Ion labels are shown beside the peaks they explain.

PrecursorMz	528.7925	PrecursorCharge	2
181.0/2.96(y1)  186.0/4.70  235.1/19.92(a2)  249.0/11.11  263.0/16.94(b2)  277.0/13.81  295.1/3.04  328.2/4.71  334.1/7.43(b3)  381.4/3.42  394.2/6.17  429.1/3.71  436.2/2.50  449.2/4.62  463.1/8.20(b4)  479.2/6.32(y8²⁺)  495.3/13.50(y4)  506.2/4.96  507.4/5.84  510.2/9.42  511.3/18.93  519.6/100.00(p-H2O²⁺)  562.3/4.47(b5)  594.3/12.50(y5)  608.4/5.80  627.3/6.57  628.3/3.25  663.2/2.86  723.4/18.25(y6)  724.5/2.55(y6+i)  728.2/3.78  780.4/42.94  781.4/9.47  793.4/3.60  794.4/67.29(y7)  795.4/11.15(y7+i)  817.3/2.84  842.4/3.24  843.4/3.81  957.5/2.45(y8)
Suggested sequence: VYAEVNSLR[+6.0201] (prob. 99%)
Modified residues: a heavy SILAC label on R9
Calculated monoisotopic mass: 1055.5707 Da
Precursor mass error: -0.2 ppm
Matched intensity: 61%

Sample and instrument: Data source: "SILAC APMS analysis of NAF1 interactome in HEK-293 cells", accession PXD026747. This sample is of Homo sapiens origin. Sample details: strain: Flp-In T-REx 293; material: cells; time: 3 h induction. Digestion: trypsin. Instrument: LTQ Orbitrap Elite. MS2 resolution: low (0.5 m/z tolerance).